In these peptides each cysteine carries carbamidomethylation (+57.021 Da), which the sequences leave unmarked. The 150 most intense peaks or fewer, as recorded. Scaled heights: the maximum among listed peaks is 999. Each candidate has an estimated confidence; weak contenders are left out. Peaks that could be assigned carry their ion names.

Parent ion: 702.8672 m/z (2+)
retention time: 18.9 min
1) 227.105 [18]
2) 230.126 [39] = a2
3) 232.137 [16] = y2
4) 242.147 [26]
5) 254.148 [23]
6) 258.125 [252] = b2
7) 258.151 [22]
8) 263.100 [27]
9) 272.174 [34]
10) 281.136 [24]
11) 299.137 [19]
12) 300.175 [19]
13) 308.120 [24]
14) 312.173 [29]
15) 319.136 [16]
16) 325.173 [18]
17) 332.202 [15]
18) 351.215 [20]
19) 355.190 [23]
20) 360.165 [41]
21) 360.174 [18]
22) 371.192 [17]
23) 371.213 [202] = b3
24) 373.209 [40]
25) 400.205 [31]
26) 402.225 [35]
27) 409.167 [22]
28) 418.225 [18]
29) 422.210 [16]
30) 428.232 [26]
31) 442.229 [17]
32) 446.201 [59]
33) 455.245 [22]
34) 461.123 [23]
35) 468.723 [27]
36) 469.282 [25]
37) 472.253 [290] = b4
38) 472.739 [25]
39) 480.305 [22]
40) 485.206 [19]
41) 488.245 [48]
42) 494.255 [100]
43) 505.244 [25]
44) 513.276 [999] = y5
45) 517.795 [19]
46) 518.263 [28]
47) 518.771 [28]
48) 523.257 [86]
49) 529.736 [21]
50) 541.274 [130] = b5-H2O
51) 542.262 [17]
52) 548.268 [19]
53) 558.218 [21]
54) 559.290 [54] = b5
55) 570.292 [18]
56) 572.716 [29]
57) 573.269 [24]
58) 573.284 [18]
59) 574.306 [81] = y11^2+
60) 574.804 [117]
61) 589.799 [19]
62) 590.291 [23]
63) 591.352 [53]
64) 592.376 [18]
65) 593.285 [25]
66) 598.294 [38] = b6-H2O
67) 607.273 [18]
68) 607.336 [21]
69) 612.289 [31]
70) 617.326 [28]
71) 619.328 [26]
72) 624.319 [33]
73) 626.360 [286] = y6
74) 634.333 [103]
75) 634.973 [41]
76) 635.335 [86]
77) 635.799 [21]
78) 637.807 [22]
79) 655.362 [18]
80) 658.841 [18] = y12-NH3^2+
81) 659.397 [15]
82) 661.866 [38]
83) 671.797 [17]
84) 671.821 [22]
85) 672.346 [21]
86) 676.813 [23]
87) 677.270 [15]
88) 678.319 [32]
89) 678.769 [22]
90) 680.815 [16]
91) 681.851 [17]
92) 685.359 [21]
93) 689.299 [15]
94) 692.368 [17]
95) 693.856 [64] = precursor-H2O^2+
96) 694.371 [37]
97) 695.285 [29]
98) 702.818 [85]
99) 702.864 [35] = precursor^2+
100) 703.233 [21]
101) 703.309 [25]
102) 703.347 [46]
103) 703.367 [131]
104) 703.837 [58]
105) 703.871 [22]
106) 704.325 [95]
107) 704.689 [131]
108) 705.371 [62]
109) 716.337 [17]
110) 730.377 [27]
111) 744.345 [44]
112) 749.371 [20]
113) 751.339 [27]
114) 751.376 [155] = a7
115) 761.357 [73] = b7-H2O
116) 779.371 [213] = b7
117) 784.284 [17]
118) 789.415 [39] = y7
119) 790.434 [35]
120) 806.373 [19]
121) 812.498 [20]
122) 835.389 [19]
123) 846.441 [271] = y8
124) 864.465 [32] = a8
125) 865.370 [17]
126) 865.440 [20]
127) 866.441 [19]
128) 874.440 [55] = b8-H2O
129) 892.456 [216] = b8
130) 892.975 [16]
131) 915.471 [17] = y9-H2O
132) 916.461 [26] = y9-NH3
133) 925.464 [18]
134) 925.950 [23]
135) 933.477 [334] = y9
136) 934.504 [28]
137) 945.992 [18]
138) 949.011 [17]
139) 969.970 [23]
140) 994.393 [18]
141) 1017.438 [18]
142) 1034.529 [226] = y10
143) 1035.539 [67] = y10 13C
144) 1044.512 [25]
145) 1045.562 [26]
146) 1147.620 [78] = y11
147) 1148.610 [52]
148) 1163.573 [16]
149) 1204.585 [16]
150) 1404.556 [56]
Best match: AWITSGYIPSPGR
Match probability: 99%
Competing matches: none
Formula: C65H97N17O18
Share of listed intensity explained: 53%
Observed mass: 1403.720 Da

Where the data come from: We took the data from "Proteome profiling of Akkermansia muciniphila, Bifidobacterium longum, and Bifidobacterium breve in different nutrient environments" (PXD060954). The sample analysed here came from Akkermansia muciniphila ATCC BAA-835. The proteins underwent trypsin digestion. For these measurements the instrument was timsTOF Pro.